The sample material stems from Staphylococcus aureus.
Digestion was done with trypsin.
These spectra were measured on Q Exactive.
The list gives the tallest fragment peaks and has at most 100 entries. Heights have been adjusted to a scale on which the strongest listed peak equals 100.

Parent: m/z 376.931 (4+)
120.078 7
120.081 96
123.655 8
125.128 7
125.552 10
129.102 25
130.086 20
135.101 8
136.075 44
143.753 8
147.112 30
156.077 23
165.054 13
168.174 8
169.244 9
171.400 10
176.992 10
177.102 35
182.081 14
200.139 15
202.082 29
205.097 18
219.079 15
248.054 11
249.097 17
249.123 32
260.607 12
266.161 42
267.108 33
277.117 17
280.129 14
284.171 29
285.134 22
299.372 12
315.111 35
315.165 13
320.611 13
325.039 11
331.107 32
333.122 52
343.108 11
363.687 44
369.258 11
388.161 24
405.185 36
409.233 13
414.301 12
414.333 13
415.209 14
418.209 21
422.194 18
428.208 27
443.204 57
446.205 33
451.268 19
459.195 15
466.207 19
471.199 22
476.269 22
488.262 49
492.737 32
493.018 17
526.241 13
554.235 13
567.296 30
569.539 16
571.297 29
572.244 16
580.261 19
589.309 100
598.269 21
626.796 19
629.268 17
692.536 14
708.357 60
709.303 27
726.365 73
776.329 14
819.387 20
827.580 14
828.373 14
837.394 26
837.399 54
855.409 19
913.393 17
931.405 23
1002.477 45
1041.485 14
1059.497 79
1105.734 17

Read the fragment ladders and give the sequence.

The precursor sits at m/z 376.931 with charge 4+, so the neutral mass is 1503.695 Da.

From a start of water plus a proton (19.018), the y ions read from the C-terminal end:
y1 147.112: +128.094 = K
y2 284.171: +137.059 = H
y4 488.262: +204.091 = a gap that may be F + G (this step gives no order)
y5 589.309: +101.047 = T
y6 726.365: +137.056 = H
y7 855.409: +129.044 = E
y8 1002.477: +147.068 = F
y9 1059.497: +57.020 = G
MH+ minus the last y ion: 445.21 = a gap that this step does not resolve

b ions read from the N-terminal end; the starting point is a proton (1.007):
b2 219.079: +218.072 = a gap that may be A + M(+15.99), or M + S (this step gives no order)
b3 333.122: +114.043 = N
b4 446.205: +113.083 = L/I

From these steps alone: [gap 218.072]NLGFEHT[gap 204.091]HK. Mass does not tell L from I, so L stands for either.

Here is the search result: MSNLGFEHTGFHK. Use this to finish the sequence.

- MS: calculated 218.073, observed 218.072
- GF: calculated 204.090, observed 204.091
Its calculated mass is 1503.693 Da, and the precursor gives 1503.695.

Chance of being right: 0.99
Fragment ions:
ion	m/z
y1	147.112
y2	284.171
y4	488.262
y5	589.309
y6	726.365
y6^2	363.687
y7	855.409
y7^2	428.208
y8	1002.477
y9	1059.497
b2	219.079
b3	333.122
b4	446.205
y1-H2O	129.102
y1-NH3	130.086
y2-H2O	266.161
y5-H2O	571.297
y6-H2O	708.357
y7-H2O	837.399
y8-H2O^2	492.737
y9-H2O	1041.485
b3-H2O	315.111
a4	418.209
internal-GF-CO	177.102
internal-SN	202.082
internal-GF	205.097
internal-EH-H2O	249.097
internal-FE-CO	249.123
internal-EH	267.108
internal-FE	277.117
internal-FH	285.134
internal-SNL	315.165
internal-HTGF	443.204
internal-GFEH	471.199
imm. F	120.081